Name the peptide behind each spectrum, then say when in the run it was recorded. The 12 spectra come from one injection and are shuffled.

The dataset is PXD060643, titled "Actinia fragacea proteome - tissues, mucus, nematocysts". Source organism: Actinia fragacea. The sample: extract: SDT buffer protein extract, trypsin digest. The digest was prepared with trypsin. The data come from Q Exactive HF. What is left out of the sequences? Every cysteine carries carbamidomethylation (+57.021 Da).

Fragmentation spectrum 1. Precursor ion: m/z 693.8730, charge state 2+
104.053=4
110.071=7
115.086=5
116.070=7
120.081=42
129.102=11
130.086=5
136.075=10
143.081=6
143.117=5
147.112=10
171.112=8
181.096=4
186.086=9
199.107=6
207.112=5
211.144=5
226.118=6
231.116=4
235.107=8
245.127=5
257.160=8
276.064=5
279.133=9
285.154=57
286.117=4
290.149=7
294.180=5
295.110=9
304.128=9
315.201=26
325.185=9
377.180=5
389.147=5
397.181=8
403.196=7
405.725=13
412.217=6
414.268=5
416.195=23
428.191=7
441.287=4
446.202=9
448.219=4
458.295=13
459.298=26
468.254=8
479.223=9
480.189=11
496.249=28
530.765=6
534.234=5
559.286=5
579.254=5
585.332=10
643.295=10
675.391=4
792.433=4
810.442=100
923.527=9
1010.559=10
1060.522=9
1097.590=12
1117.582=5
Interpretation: AAFSSLPQGNVPAK 99%
Assignments: y1 (147.112), y3 (315.201), y4 (414.268), y6 (585.332), y8 (810.442), y8++ (405.725), y9 (923.527), y10 (1010.559), y11 (1097.590), b2 (143.081), b3 (290.149), b4 (377.180), y1-H2O (129.102), y1-NH3 (130.086), b5-H2O (446.202), b6-H2O (559.286), a2 (115.086), int PQGN (397.181), int PQGNV (496.249), F immonium (120.081)
Retention time: 34.3 min

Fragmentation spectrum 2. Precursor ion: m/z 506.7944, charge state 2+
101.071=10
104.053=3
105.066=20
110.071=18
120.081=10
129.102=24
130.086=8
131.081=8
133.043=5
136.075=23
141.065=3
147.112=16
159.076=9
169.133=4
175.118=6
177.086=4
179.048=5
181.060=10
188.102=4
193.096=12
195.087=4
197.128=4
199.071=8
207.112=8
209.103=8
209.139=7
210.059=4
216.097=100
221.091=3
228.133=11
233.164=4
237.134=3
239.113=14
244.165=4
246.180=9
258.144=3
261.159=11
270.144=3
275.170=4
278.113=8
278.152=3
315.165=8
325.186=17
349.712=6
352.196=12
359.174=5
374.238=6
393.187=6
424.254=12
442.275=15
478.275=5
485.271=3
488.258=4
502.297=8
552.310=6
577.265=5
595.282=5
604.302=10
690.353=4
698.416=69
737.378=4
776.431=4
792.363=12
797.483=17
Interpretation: SQVPVQVQK 99%
Assignments: y1 (147.112), y2 (275.170), y3 (374.238), y4 (502.297), y6 (698.416), y6++ (349.712), y7 (797.483), b2 (216.097), b3 (315.165), y1-H2O (129.102), y1-NH3 (130.086), y2-NH3 (258.144), y4-NH3 (485.271), b2-NH3 (199.071), a2 (188.102), int QVP (325.186), int QVPV (424.254), int PVQVQ (552.310), Q immonium (101.071)
Retention time: 17.3 min

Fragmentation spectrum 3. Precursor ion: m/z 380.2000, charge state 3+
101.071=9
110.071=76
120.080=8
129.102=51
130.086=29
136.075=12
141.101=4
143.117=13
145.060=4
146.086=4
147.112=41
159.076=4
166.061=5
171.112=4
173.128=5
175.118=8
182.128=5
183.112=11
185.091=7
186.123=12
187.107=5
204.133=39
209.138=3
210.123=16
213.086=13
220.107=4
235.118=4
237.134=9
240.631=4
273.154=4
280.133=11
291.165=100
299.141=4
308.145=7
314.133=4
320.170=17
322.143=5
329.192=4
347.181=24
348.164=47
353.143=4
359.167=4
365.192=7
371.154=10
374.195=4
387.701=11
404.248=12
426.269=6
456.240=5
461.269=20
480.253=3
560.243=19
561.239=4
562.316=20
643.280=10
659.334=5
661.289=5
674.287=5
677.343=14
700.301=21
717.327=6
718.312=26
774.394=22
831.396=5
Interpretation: QVHPDTGISGK 99%
Assignments: y1 (147.112), y2 (204.133), y3 (291.165), y3++ (146.086), y4 (404.248), y5 (461.269), y6 (562.316), y7 (677.343), y8 (774.394), y8++ (387.701), b3 (365.192), y1-H2O (129.102), y1-NH3 (130.086), y2-H2O (186.123), y2-NH3 (187.107), y3-H2O (273.154), y7-H2O (659.334), b2-H2O (210.123), b3-H2O (347.181), b3-NH3 (348.164), b5-NH3 (560.243), b5-H2O++ (280.133), b6-NH3 (661.289), b7-H2O (717.327), b7-NH3 (718.312), b7-H2O++ (359.167), b8-NH3 (831.396), a1 (101.071), precursor-H2O+++ (374.195), int GI-CO (143.117), int SG (145.060), int TG (159.076), int GI (171.112), int PD-CO (185.091), int VH-CO (209.138), int PD (213.086), int HP (235.118), int VH (237.134), int PDT (314.133), int PDTG (371.154), H immonium (110.071)
Retention time: 9.6 min

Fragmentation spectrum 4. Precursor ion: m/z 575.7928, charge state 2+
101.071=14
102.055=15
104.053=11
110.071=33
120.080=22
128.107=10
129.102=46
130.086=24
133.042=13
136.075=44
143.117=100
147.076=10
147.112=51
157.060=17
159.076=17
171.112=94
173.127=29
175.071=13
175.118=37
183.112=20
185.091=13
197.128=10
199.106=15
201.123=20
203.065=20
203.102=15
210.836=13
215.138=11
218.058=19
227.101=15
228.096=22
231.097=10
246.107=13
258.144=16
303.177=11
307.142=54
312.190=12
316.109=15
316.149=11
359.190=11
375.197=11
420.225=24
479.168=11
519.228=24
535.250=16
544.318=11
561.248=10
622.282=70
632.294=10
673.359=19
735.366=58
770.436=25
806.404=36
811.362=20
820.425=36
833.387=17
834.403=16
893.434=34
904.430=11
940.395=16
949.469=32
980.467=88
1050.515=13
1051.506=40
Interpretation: VASSALSDICK 99%
Assignments: y1 (147.112), y2 (307.142), y3 (420.225), y4 (535.250), y5 (622.282), y6 (735.366), y7 (806.404), y8 (893.434), y9 (980.467), y10 (1051.506), b2 (171.112), b3 (258.144), y1-H2O (129.102), y1-NH3 (130.086), a2 (143.117), int SS-CO (147.076), int SS-H2O (157.060), int AS (159.076), int LS-CO (173.127), int SS (175.071), int LS-H2O (183.112), int LS (201.123), int SD (203.065), int ASS-H2O (228.096), int ASS (246.107), int LSD (316.149), int SSAL (359.190), C(cam) immonium (133.042)
Retention time: 28.3 min

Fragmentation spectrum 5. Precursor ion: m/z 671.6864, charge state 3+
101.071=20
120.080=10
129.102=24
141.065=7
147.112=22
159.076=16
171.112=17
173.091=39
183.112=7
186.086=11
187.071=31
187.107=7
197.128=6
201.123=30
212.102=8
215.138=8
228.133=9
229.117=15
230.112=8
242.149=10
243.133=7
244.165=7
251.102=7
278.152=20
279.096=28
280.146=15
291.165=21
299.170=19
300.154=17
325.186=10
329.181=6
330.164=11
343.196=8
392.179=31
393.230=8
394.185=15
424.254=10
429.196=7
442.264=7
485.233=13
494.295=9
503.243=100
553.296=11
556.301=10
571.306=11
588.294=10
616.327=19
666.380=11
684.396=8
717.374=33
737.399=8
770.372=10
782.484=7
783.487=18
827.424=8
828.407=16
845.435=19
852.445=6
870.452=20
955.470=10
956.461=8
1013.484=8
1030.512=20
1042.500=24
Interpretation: LGATVELADIGQQTLPDGSK 99%
Assignments: y1 (147.112), y3 (291.165), y5 (503.243), y6 (616.327), y7 (717.374), y8 (845.435), y10 (1030.512), b2 (171.112), b3 (242.149), b4 (343.196), b5 (442.264), b6 (571.306), b7 (684.396), b9 (870.452), y1-H2O (129.102), y5-H2O (485.233), y6-NH3++ (300.154), y8-H2O (827.424), y8-NH3 (828.407), y9-NH3 (956.461), y10-NH3 (1013.484), b4-H2O (325.186), b5-H2O (424.254), b6-H2O (553.296), b7-H2O (666.380), b9-H2O (852.445), int AD-CO (159.076), int AT (173.091), int TV-H2O (183.112), int GQ (186.086), int AD (187.071), int TL-H2O (197.128), int TV (201.123), int QT-H2O (212.102), int TL (215.138), int VE (229.117), int QT (230.112), int EL (243.133), int IGQ (299.170), int GATV (329.181), int TVE (330.164), int ELAD (429.196), Q immonium (101.071)
Retention time: 57.8 min

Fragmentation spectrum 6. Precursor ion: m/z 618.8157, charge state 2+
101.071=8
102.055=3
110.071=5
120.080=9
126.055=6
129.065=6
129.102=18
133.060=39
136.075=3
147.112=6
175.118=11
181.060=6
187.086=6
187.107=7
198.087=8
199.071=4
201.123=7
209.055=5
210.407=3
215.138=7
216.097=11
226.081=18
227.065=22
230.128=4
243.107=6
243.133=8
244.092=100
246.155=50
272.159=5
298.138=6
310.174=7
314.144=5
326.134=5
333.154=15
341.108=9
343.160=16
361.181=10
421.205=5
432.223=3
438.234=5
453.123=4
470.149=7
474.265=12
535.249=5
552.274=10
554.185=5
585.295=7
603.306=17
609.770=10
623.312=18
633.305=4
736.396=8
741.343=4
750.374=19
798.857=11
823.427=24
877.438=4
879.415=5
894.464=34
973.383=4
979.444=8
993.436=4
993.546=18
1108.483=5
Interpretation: DQVASLANQYK 99%
Assignments: y1 (147.112), y2 (310.174), y3 (438.234), y4 (552.274), y5 (623.312), y6 (736.396), y7 (823.427), y8 (894.464), b2 (244.092), b3 (343.160), y1-H2O (129.102), y3-NH3 (421.205), y4-NH3 (535.249), y8-NH3 (877.438), b2-H2O (226.081), b2-NH3 (227.065), b3-NH3 (326.134), a2 (216.097), int SL (201.123), int NQ (243.107), int ASL (272.159), int ANQ (314.144), Q immonium (101.071), Y immonium (136.075)
Retention time: 33.0 min

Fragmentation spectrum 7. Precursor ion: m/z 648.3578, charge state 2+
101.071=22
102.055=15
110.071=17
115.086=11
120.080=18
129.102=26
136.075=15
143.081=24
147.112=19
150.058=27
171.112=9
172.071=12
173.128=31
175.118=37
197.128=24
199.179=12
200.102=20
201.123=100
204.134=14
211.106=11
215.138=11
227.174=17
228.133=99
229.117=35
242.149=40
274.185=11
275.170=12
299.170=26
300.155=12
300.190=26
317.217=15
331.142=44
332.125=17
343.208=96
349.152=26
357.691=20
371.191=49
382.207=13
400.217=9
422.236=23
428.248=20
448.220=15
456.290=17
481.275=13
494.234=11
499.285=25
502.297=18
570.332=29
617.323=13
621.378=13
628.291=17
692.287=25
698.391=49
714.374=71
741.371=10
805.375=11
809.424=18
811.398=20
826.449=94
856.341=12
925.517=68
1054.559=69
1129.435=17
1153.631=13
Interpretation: AAVEVQQNIPAR 99%
Assignments: y1 (175.118), y3 (343.208), y4 (456.290), y5 (570.332), y6 (698.391), y7 (826.449), y8 (925.517), y9 (1054.559), y10 (1153.631), b2 (143.081), b3 (242.149), b4 (371.191), y7-NH3 (809.424), a2 (115.086), int AVE (300.155), Q immonium (101.071), E immonium (102.055)
Retention time: 26.0 min

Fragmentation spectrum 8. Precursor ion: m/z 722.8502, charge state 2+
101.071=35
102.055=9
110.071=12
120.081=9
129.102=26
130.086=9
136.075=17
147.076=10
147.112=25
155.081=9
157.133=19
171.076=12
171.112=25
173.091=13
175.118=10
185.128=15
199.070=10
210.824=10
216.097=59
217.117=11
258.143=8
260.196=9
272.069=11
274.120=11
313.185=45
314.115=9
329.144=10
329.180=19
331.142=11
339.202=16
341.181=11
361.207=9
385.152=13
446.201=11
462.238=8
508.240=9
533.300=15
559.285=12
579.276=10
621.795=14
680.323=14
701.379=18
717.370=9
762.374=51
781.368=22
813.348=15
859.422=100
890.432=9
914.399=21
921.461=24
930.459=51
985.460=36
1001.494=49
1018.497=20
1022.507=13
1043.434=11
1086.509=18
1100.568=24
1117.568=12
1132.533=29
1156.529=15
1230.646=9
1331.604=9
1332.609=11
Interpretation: IGSTTGFTTAM(+15.99)VDK 99%
Assignments: y1 (147.112), y3 (361.207), y4 (508.240), y5 (579.276), y6 (680.323), y7 (781.368), y9 (985.460), y10 (1086.509), y13 (1331.604), b2 (171.112), b3 (258.143), y1-H2O (129.102), y1-NH3 (130.086), y7-CH4SO (717.370), y9-CH4SO (921.461), y10-CH4SO (1022.507), b4-H2O (341.181), F immonium (120.081), y13 13C (1332.609)
Retention time: 30.2 min

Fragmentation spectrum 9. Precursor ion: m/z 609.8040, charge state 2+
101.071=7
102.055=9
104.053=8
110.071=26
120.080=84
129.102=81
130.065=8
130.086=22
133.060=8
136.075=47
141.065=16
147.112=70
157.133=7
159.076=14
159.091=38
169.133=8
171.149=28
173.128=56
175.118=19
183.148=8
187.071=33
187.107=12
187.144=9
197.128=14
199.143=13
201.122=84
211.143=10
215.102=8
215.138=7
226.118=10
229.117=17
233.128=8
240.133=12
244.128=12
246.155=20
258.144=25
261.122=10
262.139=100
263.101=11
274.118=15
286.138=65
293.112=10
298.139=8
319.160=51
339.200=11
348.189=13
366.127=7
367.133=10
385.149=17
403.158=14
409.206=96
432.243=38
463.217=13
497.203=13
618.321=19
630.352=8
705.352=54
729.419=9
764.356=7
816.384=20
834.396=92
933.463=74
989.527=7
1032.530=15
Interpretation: ADVVESWIGDK 99%
Assignments: y1 (147.112), y2 (262.139), y3 (319.160), y4 (432.243), y5 (618.321), y6 (705.352), y7 (834.396), y8 (933.463), y9 (1032.530), b2 (187.071), b3 (286.138), y1-H2O (129.102), y1-NH3 (130.086), y2-H2O (244.128), y7-H2O (816.384), a2 (159.076), a3 (258.144), int VV-CO (171.149), int DV-CO (187.107), int VV (199.143), int VE-CO (201.122), int DV (215.102), int VE (229.117), int SW (274.118), int ESW-H2O (385.149), int ESW (403.158), E immonium (102.055), W immonium (159.091)
Retention time: 49.0 min

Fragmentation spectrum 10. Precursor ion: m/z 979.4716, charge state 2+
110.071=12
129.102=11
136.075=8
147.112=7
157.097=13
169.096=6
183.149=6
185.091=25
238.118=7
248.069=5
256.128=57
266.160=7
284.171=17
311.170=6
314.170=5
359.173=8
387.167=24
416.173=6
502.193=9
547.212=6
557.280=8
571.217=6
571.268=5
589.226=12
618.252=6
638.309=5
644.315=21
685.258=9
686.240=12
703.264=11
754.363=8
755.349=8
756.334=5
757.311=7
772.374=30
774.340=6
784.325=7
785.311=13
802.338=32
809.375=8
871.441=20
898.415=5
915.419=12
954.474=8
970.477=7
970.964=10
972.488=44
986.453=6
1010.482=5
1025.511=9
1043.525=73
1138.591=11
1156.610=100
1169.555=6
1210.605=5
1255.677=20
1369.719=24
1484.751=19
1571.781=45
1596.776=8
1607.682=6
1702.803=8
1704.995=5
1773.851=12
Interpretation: SPAMSDNVLATVQSCIHK 90%
Assignments: y1 (147.112), y2 (284.171), y4 (557.280), y5 (644.315), y6 (772.374), y7 (871.441), y8 (972.488), y9 (1043.525), y10 (1156.610), y11 (1255.677), y12 (1369.719), y13 (1484.751), y14 (1571.781), y15 (1702.803), y16 (1773.851), b2 (185.091), b3 (256.128), b4 (387.167), b6 (589.226), b7 (703.264), b8 (802.338), b9 (915.419), b10 (986.453), y1-H2O (129.102), y2-H2O (266.160), y6-H2O (754.363), y6-NH3 (755.349), y8-H2O (954.474), y9-H2O (1025.511), y10-H2O (1138.591), b3-H2O (238.118), b6-H2O (571.217), b7-H2O (685.258), b7-NH3 (686.240), b8-H2O (784.325), b8-NH3 (785.311), b12-NH3 (1169.555), a2 (157.097), a4 (359.173), a8 (774.340), precursor-H2O++ (970.477), precursor-NH3++ (970.964), int PA (169.096), int SC (248.069), int SDNV (416.173), int PAMSD (502.193), H immonium (110.071)
Retention time: 51.3 min

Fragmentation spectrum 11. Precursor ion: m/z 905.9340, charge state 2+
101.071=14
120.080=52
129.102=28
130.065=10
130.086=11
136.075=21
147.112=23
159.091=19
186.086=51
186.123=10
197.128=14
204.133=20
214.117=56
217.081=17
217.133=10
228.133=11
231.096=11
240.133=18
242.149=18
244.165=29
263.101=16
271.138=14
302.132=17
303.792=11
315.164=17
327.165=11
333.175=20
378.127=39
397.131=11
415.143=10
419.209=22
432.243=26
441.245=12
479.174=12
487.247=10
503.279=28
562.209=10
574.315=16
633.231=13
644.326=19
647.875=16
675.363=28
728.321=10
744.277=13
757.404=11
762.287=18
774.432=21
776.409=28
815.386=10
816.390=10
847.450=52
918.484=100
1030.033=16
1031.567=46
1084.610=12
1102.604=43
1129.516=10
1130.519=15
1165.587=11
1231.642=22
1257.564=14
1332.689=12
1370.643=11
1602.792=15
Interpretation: FDDTTEALAATTAAVEGK 90%
Assignments: y1 (147.112), y2 (204.133), y3 (333.175), y4 (432.243), y5 (503.279), y6 (574.315), y7 (675.363), y8 (776.409), y9 (847.450), y10 (918.484), y11 (1031.567), y12 (1102.604), y13 (1231.642), y14 (1332.689), b2 (263.101), b3 (378.127), b4 (479.174), y1-H2O (129.102), y1-NH3 (130.086), y2-H2O (186.123), y3-H2O (315.164), b5-H2O (562.209), b7-H2O (762.287), int DT (217.081), int TE (231.096), int AAV (242.149), int TEA (302.132), F immonium (120.080)
Retention time: 59.7 min

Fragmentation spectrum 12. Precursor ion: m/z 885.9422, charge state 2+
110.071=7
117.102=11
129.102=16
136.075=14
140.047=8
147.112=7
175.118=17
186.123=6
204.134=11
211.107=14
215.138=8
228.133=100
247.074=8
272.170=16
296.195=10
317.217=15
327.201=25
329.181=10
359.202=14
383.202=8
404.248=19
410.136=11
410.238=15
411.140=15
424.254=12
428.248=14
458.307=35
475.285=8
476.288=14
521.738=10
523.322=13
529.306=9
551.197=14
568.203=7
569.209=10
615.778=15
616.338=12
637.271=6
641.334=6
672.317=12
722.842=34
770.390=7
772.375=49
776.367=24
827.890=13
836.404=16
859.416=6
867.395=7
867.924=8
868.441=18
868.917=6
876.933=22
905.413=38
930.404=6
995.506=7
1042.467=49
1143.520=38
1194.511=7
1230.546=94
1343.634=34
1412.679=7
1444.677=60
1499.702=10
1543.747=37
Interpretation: VQVTLSTHECSGLSPR 99%
Assignments: y1 (175.118), y2 (272.170), y3 (359.202), y5 (529.306), y6 (616.338), y7 (776.367), y8 (905.413), y9 (1042.467), y9++ (521.738), y10 (1143.520), y11 (1230.546), y11++ (615.778), y12 (1343.634), y12++ (672.317), y13 (1444.677), y13++ (722.842), y14 (1543.747), y14++ (772.375), y15++ (836.404), b2 (228.133), b3 (327.201), b4 (428.248), b9 (995.506), b13 (1412.679), b14 (1499.702), y15-NH3++ (827.890), b2-NH3 (211.107), b4-H2O (410.238), b5-H2O (523.322), precursor-H2O++ (876.933), int TL (215.138), int QVT (329.181), H immonium (110.071)
Retention time: 30.2 min